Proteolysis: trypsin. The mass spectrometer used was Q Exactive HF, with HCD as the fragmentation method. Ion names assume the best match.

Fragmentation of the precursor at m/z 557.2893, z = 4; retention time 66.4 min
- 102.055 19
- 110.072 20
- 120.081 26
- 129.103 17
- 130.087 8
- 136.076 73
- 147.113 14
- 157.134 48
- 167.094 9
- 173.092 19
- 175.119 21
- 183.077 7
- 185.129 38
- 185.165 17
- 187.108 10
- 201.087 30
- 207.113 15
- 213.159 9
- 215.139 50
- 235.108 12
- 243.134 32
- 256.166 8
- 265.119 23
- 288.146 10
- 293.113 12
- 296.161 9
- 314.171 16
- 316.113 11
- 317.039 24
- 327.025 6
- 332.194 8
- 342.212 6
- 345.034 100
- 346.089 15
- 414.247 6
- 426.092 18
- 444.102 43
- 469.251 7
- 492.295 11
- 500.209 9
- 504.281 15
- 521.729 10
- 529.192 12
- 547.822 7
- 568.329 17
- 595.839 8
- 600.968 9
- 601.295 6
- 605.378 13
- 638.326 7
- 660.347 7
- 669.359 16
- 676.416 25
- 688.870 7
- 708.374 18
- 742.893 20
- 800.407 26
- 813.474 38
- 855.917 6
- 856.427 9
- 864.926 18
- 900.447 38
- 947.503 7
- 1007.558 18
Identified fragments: 175.119 -> y1 | 492.295 -> y4 | 605.378 -> y5 | 676.416 -> y6 | 813.474 -> y7 | 1007.558 -> y8 | 504.281 -> y8²⁺ | 568.329 -> y9²⁺ | 669.359 -> y11²⁺ | 742.893 -> y12²⁺ | 800.407 -> y13²⁺ | 864.926 -> y14²⁺ | 900.447 -> y15²⁺ | 638.326 -> y16³⁺ | 243.134 -> b2 | 314.171 -> b3 | 660.347 -> y11-H2O²⁺ | 855.917 -> y14-H2O²⁺ | 296.161 -> b3-H2O | 601.295 -> b11-H2O²⁺ | 215.139 -> a2 | 256.166 -> internal ALA | 316.113 -> internal AED | 102.055 -> immonium E | 110.072 -> immonium H | 120.081 -> immonium F
Plausible peptides:
- IEALAEDFSDKH[+57.0215]HALFLGR, probability 0.85
Modified residues: carbamidomethylation on H12
Chemical formula: C100H152N28O30
Calculated monoisotopic mass: 2225.1229 Da
Precursor mass error: +2.3 ppm
Matched intensity: 41%
Bond coverage: 14 of 18
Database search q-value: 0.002
Observed mass: 2225.128 Da
Residues whose order the peaks leave open: I1-E2, S9-D10, F16-G18